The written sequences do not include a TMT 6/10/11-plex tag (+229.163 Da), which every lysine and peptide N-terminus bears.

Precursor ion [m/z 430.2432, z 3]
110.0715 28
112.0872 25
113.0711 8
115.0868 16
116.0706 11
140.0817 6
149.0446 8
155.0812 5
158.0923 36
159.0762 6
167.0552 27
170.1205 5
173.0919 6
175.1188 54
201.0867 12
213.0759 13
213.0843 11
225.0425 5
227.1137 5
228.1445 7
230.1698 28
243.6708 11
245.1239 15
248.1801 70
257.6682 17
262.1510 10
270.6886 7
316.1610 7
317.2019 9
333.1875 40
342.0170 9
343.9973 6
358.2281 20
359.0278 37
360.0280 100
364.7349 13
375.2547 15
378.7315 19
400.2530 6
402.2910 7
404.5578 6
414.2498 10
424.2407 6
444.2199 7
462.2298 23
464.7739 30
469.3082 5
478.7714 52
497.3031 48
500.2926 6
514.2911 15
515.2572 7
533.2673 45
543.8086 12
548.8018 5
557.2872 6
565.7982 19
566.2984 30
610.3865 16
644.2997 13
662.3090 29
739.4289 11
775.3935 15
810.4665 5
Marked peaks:
112.0872,Imm-R-NH3
158.0923,y1-NH3
159.0762,AS internal
173.0919,EA-CO internal
175.1188,y1
201.0867,EA internal
230.1698,intact tag
245.1239,y2-NH3
257.6682,b2^2
262.1510,y2
316.1610,y3-NH3
333.1875,y3
358.2281,b1
378.7315,b4^2
414.2498,b5^2
424.2407,p-H2O^3
444.2199,y4-H2O
462.2298,y4
478.7714,b6^2
497.3031,b2-NH3
514.2911,b7^2
515.2572,y5-H2O
533.2673,y5
548.8018,b8-H2O^2
610.3865,b3-NH3
644.2997,y6-H2O
662.3090,y6
739.4289,b4-NH3
775.3935,y7
810.4665,b5-NH3
Putative peptide: QRLEAEASR
Probability: 99%
Elemental formula: C50[13C]4H94N17[15N]O18
Precursor error: -1.6 ppm
Intensity explained: 52%
Protein match: Plectin (PLEC, A0A9L0RSR0)
Location: 2017-2025
Organism: Equus caballus
Observed mass: 1287.708 Da
Order not shown by the fragments: none

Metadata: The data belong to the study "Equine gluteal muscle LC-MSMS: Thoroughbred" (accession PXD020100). The sample derives from Equus caballus. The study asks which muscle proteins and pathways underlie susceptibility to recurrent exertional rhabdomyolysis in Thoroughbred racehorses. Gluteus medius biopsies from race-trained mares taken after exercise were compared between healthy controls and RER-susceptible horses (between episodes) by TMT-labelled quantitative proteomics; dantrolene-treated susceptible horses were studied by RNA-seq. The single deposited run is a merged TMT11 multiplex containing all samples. The proteins underwent trypsin digestion. Source instrument: Q Exactive HF.